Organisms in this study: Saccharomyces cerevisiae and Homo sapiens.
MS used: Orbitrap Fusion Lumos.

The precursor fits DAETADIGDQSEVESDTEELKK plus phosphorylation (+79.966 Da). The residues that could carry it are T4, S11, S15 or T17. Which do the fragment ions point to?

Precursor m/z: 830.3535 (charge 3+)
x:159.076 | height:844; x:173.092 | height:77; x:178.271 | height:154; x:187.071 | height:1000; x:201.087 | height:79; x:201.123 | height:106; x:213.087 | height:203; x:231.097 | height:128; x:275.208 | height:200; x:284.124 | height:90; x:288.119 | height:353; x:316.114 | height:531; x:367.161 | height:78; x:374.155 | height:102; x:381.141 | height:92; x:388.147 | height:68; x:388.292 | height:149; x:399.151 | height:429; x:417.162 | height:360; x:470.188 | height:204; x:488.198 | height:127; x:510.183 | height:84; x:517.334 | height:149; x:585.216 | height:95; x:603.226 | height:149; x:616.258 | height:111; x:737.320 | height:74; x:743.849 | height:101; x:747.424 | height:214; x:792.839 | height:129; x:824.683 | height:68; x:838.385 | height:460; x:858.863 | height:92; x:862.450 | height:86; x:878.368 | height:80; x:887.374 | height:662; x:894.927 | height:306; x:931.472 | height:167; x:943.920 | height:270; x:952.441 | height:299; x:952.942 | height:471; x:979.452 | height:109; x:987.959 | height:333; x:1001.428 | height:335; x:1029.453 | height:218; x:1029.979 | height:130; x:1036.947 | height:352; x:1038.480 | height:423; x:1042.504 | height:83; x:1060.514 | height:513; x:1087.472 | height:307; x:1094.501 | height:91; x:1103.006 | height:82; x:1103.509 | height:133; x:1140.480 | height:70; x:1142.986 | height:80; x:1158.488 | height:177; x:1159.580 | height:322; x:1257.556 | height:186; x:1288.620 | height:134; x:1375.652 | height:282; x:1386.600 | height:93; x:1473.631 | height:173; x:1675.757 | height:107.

Evidence: y_6 at 747.424 and y_7 at 862.450. Fits S15. Does not fit T17. It is S15, and not S11, that fits y_8 at 1029.453, y_9 at 1158.488 and y_10 at 1257.556. Fits S15, not T4: b_4 at 417.162, y_15 2+ at 887.374 and y_18 2+ at 1036.947. Site assignment: S15 (DAETADIGDQSEVES(ph)DTEELKK).

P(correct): 95%
What each peak is:
b_2	187.071
a_2	159.076
y_15 2+	887.374
b_3	316.114
y_9-H3PO4	1060.514
y_17-H3PO4 2+ isotope	952.942
y_15-H3PO4 2+	838.385
b_4-H2O	399.151
y_19-H3PO4 2+	1038.480
b_4	417.162
a_3	288.119
y_18 2+	1036.947
y_17 2+	1001.428
y_18-H3PO4 2+	987.959
y_10-H3PO4	1159.580
y_19 2+	1087.472
y_16-H3PO4 2+	894.927
y_17-H3PO4 2+	952.441
y_12-H3PO4	1375.652
y_16 2+	943.920
y_8	1029.453
y_6	747.424
b_5-H2O	470.188
int ET-H2O	213.087
y_2	275.208
y_10	1257.556
y_9	1158.488
y_12	1473.631
y_8-H3PO4	931.472
y_4	517.334
y_3	388.292
b_6	603.226
y_11-H3PO4	1288.620
y_20-H3PO4 2+ isotope	1103.509
y_13-NH3 2+	792.839
int ET	231.097
b_5	488.198
y_15-H3PO4	1675.757
b_6-H2O	585.216
y_11	1386.600
y_14 2+	858.863
y_7	862.450
y_20-H3PO4 2+	1103.006
y_15-H2O 2+	878.368
y_20-H2O 2+	1142.986
int AE	201.087
int TA	173.092
y_12 2+	737.320
y_9-H2O	1140.480
precursor-NH3 3+	824.683
int GDQS	388.147